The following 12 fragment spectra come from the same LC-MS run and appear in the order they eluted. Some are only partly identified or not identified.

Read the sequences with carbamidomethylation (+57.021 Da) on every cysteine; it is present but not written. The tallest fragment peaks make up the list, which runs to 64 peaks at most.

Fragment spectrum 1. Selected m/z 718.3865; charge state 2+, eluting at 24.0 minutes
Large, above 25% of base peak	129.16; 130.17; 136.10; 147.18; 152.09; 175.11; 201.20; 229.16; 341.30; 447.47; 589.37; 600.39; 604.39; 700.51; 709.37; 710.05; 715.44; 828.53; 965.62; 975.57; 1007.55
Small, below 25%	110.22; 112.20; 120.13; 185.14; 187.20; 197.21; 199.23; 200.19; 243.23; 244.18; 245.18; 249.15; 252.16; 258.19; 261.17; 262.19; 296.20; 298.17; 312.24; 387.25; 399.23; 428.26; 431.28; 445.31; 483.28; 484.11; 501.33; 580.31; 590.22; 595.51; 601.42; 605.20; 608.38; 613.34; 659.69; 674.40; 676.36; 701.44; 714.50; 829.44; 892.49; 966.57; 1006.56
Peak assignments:
mz,ion
715.44,y6
175.11,y1
828.53,y7
600.39,y5
201.20,a2
965.62,y8
604.39,y11^2+
709.37,precursor-H2O^2+
229.16,b2
483.28,y8^2+ or y4-H2O
501.33,y4
608.38,b6
258.19,a3
601.42,y5 isotope
110.22,immonium H
829.44,y7 isotope
580.31,a6
387.25,y3
966.57,y8 isotope
Possible peptides:
* VEGGQHLN(deam)VNVLR (prob. 0.90)

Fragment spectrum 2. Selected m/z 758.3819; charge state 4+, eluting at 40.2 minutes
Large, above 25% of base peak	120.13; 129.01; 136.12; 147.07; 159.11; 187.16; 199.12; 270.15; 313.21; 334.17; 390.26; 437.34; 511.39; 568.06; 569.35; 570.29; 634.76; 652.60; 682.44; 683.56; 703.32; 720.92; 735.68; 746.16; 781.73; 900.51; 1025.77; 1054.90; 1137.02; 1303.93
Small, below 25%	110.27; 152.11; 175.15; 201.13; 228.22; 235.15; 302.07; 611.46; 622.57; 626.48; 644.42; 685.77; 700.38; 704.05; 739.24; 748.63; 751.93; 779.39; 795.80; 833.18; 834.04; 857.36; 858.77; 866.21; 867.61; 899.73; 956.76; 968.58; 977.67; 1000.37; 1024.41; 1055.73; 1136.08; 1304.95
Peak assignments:
mz,ion
569.35,y5
159.11,a2
1054.90,y19^2+
187.16,b2
682.44,y6
568.06,y15^3+
1303.93,y12
136.12,immonium Y
120.13,immonium F
720.92,y13^2+
570.29,y5 isotope
781.73,y7
683.56,y6 isotope
334.17,b3
270.15,y2-H2O
899.73,y24^3+
175.15,y1
795.80,b14^2+ or y21^3+
110.27,immonium H
1136.08,y20^2+
1304.95,y12 isotope
977.67,y17^2+
Possible peptides:
* SVM(ox)PTNLYGPHDNFHPSNSHVIPALLR via the M+1 peak (prob. 0.85)
* SVM(ox)PTN(deam)LYGPHDNFHPSNSHVIPALLR (prob. 0.10)

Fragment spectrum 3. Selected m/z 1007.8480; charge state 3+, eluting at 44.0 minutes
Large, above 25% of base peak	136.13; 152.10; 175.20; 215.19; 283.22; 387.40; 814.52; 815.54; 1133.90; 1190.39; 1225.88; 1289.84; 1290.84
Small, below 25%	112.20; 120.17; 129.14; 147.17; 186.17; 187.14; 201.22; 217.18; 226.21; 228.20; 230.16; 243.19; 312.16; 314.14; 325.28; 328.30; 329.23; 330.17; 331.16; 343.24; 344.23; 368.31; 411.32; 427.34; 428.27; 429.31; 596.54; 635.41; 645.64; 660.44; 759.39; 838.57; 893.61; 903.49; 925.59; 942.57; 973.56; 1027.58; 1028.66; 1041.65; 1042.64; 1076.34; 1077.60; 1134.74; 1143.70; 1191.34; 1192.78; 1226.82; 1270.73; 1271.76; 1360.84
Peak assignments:
mz,ion
1289.84,y24^2+
814.52,y7
815.54,y7 isotope
175.20,y1
1133.90,y21^2+
387.40,y3
1225.88,y23^2+
1190.39,y22^2+
330.17,b3
1076.34,y20^2+
217.18,b2
1041.65,y9
312.16,b3-H2O
942.57,y8
1270.73,y12
1027.58,b9
1042.64,y9 isotope
925.59,y8-NH3
Possible peptides:
* TDINQALN(deam)RLPQVEGTGGDVQPSQDLVR (prob. 0.90)

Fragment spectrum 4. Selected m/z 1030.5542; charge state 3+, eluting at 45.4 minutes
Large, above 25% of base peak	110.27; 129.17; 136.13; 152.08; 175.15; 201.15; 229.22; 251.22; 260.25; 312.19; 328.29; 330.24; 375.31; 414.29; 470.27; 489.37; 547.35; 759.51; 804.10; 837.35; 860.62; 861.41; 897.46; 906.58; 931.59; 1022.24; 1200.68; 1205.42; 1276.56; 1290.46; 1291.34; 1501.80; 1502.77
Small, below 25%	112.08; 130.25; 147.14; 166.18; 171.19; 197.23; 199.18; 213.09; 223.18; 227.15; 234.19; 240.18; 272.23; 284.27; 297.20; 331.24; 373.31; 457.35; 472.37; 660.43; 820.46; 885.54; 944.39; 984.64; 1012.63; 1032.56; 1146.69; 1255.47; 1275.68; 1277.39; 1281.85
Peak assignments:
mz,ion
1290.46,b25^2+
861.41,b17^2+
110.27,immonium H
129.17,a1 or y1-H2O
804.10,b16^2+
759.51,b15-H2O^2+
860.62,b25^3+
1205.42,b23^2+
260.25,y2
470.27,b4
885.54,a9
457.35,b9^2+
984.64,b10
147.14,y1
373.31,y3
Possible peptides:
* RIEAVTGEGAITTVHADSDRLSEVAHLLK via the M+1 peak (prob. 0.65)

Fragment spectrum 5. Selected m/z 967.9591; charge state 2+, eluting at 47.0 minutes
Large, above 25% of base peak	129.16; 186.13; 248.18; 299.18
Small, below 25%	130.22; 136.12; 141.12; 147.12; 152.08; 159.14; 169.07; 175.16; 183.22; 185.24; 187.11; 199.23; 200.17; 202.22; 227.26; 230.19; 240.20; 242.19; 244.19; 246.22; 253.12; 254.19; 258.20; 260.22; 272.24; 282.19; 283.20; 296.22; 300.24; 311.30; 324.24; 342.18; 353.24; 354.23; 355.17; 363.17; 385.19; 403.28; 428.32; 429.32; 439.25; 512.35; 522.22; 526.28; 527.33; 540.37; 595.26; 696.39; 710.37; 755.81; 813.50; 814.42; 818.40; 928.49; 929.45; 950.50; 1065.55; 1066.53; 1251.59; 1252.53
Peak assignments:
mz,ion
186.13,b2
299.18,b3
248.18,y2
129.16,y1-H2O
169.07,b2-NH3
136.12,immonium Y
147.12,y1
159.14,immonium W
813.50,y6
928.49,y7
1065.55,y8
818.40,y13^2+
363.17,y3
526.28,y4
230.19,y2-H2O
929.45,y7 isotope
814.42,y6 isotope
1066.53,y8 isotope
1251.59,y9
527.33,b5
282.19,b3-NH3
Possible peptides:
* GQLIDGVWHDTWYDTK via the M+1 peak (prob. 0.99)

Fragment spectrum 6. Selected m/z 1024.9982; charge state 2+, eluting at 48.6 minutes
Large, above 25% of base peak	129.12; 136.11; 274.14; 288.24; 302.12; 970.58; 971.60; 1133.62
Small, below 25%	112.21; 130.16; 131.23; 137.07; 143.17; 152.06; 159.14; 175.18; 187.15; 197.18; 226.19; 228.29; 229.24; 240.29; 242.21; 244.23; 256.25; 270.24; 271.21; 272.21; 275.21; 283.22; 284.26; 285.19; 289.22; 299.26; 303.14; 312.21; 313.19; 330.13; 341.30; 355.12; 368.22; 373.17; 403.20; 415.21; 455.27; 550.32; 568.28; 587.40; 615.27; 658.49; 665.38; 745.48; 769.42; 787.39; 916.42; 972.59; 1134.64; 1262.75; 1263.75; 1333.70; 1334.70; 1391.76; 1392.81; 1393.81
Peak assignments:
mz,ion
288.24,y2
970.58,y9
302.12,b2
136.11,immonium Y
971.60,y9 isotope
274.14,a2
1133.62,y10
175.18,y1
1134.64,y10 isotope
1262.75,y11
1391.76,y12
1392.81,y12 isotope
1263.75,y11 isotope
787.39,b6
916.42,b7
159.14,immonium W
658.49,y6 or b5
745.48,y7
403.20,y3
769.42,b6-H2O
415.21,b3
587.40,y5
271.21,y2-NH3
270.24,y2-H2O
Possible peptides:
* N(deam)WIDKEEYPQSAAIDLR (prob. 0.95)

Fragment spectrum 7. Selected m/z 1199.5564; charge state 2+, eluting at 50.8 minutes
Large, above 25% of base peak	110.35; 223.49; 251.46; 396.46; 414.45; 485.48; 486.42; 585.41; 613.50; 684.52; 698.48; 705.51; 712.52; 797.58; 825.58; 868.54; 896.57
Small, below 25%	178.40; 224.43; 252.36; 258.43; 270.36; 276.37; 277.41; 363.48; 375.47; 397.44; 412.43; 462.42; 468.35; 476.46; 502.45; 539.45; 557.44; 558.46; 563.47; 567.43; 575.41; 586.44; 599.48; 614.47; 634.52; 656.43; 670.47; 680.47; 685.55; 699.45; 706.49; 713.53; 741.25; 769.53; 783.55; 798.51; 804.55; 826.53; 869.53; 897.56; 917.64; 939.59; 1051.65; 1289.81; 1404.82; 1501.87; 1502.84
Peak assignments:
mz,ion
712.52,y14-H2O^2+
276.37,y2
1051.65,y11
680.47,b6
Possible peptides:
* EYGNESIYLNYGTGTLGGTMTR via the M+1 peak (prob. 0.25)

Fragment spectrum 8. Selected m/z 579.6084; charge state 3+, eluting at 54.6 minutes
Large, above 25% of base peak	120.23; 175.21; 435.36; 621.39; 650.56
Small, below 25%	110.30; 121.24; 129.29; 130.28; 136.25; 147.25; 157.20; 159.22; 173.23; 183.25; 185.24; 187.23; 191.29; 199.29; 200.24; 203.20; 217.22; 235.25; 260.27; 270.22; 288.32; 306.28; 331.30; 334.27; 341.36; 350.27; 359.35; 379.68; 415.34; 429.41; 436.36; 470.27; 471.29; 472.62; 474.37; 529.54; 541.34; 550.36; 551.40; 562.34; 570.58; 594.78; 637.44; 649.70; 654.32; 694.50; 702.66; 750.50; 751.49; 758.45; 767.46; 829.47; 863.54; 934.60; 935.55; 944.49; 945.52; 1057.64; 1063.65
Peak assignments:
mz,ion
120.23,immonium F
175.21,y1
435.36,y3
621.39,y5
157.20,y1-H2O
550.36,y4
944.49,y8
203.20,b2
529.54,y9^2+
350.27,b3
829.47,y7
288.32,y2
758.45,y6
415.34,y7^2+
1057.64,y9
694.50,y12^2+
436.36,y3 isotope
945.52,y8 isotope
270.22,y2-H2O
Possible peptides:
* SDFAQMLDAHAN(deam)FLR (prob. 0.98)

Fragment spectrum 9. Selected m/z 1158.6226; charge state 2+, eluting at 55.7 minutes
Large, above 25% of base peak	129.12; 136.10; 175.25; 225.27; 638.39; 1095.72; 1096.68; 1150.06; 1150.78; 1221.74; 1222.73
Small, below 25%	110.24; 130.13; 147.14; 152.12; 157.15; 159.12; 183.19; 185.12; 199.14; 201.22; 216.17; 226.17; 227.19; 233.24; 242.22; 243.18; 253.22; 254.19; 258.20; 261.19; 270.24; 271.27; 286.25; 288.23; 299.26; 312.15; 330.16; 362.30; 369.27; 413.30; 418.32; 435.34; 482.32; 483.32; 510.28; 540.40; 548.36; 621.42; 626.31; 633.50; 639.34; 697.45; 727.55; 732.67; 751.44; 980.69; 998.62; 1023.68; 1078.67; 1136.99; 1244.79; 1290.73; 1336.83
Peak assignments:
mz,ion
1221.74,y12
1095.72,b10
638.39,b6
1222.73,y12 isotope
1150.06,precursor-H2O^2+
175.25,y1
1096.68,b10 isotope
129.12,a1
270.24,b2
621.42,b6-NH3
639.34,b6 isotope
242.22,a2
1078.67,b10-NH3
980.69,b9
548.36,y4
253.22,b2-NH3
435.34,y3
157.15,y1-H2O
288.23,y2
1336.83,y13
418.32,y3-NH3
751.44,b7
Possible peptides:
* RLPGVDITQN(deam)GGSGQLSSIFIR (prob. 0.90)

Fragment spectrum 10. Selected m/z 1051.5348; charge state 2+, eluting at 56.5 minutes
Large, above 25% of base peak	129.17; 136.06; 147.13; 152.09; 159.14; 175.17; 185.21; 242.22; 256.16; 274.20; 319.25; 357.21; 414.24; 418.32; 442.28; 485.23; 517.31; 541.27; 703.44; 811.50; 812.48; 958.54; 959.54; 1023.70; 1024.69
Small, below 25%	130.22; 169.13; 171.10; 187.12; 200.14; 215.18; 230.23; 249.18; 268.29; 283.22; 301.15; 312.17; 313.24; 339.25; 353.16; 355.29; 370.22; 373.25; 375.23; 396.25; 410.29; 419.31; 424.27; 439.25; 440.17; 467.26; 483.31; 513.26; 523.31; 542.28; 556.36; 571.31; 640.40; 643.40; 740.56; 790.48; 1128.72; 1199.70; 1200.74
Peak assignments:
mz,ion
958.54,y9
418.32,y4
959.54,y9 isotope
517.31,y5
319.25,y3
129.17,y1-H2O
256.16,b3-H2O
274.20,b3
159.14,immonium W
414.24,b5-H2O
147.13,y1
357.21,b4-H2O
485.23,b6-H2O
703.44,y6
790.48,y7
1128.72,y11
1199.70,y12
643.40,b8-H2O
419.31,y4 isotope
375.23,b4
1200.74,y12 isotope
Possible peptides:
* GN(deam)TTGAASIQAGLPASWVVGDK via the M+1 peak (prob. 0.90)

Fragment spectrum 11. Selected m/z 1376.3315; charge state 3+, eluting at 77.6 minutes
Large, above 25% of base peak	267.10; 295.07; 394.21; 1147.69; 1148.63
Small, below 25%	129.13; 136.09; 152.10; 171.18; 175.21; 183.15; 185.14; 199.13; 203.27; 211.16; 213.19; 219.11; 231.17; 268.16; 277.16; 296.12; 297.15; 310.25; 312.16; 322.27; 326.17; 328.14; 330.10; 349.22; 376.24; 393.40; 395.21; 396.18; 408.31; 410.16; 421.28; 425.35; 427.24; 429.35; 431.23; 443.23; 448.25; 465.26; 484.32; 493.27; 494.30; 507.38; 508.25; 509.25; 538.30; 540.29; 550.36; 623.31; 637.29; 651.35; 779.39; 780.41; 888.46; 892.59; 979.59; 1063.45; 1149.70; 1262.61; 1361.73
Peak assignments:
mz,ion
295.07,b2
1147.69,y10
394.21,b3
267.10,a2
1148.63,y10 isotope
136.09,immonium Y
493.27,b4
326.17,y5^2+
211.16,y3^2+
395.21,b3 isotope
779.39,y6
175.21,y1
465.26,a4
421.28,y3
651.35,y5
780.41,y6 isotope
277.16,b2-H2O
376.24,b3-H2O
494.30,b4 isotope
1262.61,y11
979.59,y8
892.59,y7
322.27,y2
550.36,y4
Possible peptides:
* YMVVIDPLVTETSTFWQNHGESNDVDPASIQTEVFR via the M+2 peak (prob. 0.80)

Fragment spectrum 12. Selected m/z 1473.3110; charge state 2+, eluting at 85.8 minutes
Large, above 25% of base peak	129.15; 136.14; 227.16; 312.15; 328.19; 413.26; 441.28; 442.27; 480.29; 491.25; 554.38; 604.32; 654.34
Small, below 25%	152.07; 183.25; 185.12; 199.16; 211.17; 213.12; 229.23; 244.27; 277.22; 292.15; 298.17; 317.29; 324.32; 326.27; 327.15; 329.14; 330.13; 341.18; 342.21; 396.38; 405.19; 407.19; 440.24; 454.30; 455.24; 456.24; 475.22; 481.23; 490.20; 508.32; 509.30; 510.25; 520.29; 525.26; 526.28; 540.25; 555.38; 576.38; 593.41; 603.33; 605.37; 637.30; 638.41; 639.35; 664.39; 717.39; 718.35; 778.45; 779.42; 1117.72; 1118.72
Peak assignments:
mz,ion
328.19,b3
441.28,b4
136.14,immonium Y
413.26,a4
442.27,b4 isotope
480.29,y4
554.38,b5
129.15,y1-H2O
778.45,y7
526.28,a5
1117.72,y10
593.41,y5
717.39,b6
576.38,y5-NH3
317.29,y3
229.23,b2
664.39,y6
211.17,b2-H2O
Possible peptides:
* IDVLLYQDTIPILSENPEINALYGIK via the M+1 peak (prob. 0.85)

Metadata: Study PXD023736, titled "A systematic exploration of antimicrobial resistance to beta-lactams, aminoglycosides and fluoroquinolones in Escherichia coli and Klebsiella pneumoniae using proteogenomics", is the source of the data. Sample organism: Escherichia coli. Overnight Mueller-Hinton II broth cultures pelleted; lysis in deoxycholate buffer with heat and sonication, reduction, alkylation, acetone precipitation, trypsin digestion; nano-LC C18 90-min gradient, Orbitrap Fusion Lumos DDA, HCD with ion trap MS/MS. Proteolysis was carried out with trypsin. Mass spectrometer: Orbitrap Fusion Lumos. Fragmentation method: HCD. Fragment masses are of low resolution, good to about 0.5 m/z.